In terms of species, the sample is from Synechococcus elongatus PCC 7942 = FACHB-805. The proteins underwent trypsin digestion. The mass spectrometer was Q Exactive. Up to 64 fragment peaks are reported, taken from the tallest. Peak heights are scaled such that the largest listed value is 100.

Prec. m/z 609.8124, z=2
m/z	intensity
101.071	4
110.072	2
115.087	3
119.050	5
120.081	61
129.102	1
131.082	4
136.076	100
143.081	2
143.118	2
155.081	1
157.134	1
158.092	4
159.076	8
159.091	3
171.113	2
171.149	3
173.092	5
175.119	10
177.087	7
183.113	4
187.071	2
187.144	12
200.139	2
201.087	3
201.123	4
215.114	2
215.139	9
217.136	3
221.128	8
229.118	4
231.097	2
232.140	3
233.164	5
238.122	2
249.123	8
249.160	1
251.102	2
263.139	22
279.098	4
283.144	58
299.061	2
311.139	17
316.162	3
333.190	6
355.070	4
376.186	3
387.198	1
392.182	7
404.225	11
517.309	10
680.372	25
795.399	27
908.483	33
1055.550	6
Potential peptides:
1. YFLDYLATGR (high)
Modifications: none
Calculated monoisotopic mass: 1217.6081 Da
Matched intensity: 77%
Bonds covered: 9 of 9
From protein: Phosphoribosylformylglycinamidine cyclo-ligase (purM, Q31PY7)
Protein's organism: Synechococcus elongatus
Fragment matches: 175.119 [y1], 232.140 [y2], 333.190 [y3], 404.225 [y4], 517.309 [y5], 680.372 [y6], 795.399 [y7], 908.483 [y8], 1055.550 [y9], 311.139 [b2], 158.092 [y1-NH3], 215.114 [y2-NH3], 316.162 [y3-NH3], 387.198 [y4-NH3], 283.144 [a2], 131.082 [int(TG-CO)], 155.081 [int(AT-H2O)], 159.076 [int(TG)], 173.092 [int(AT)], 201.123 [int(LD-CO)], 229.118 [int(LD)], 251.102 [int(DY-CO)], 279.098 [int(DY)], 376.186 [int(FLD)], 392.182 [int(LDY)], 120.081 [imm F], 136.076 [imm Y]